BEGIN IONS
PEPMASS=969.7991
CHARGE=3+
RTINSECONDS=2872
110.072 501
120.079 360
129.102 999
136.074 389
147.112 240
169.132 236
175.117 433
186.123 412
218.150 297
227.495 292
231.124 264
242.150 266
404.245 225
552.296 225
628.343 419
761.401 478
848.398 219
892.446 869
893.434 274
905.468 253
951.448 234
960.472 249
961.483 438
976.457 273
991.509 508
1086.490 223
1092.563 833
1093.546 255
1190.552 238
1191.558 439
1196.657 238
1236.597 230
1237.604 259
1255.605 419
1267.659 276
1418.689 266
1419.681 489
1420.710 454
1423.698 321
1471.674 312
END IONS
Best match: GKPVYHFGNTSTFSEYTVMDEISVAK (confidence 0.90)
PTMs: none
Elemental formula: C131H195N31O42S
Calculated monoisotopic mass: 2906.3797 Da
Explained intensity: 54%
Bond coverage: 10 of 25
Source protein: Alcohol dehydrogenase 6 (class V) (ADH6, A0ABI0P400)
Measured neutral mass: 2906.375 Da
Residues whose order the peaks leave open: G1-K2, P3-F13, S14-E15, D20-I22, S23-V24
Fragment matches: H immonium at 110.072, F immonium at 120.079, y1-H2O at 129.102, Y immonium at 136.074, y1 at 147.112, b2 at 186.123, y2 at 218.150, y4 at 404.245, y7 at 761.401, y8 at 892.446, y9 at 991.509, y10 at 1092.563, y11-H2O at 1237.604, y11 at 1255.605, b13-H2O at 1418.689, b13-NH3 at 1419.681, y13 at 1471.674

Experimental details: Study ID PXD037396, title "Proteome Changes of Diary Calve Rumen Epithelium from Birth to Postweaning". The biological source of the sample is Bos taurus. enzyme=trypsin. Fragmentation: HCD; instrument: Q Exactive HF.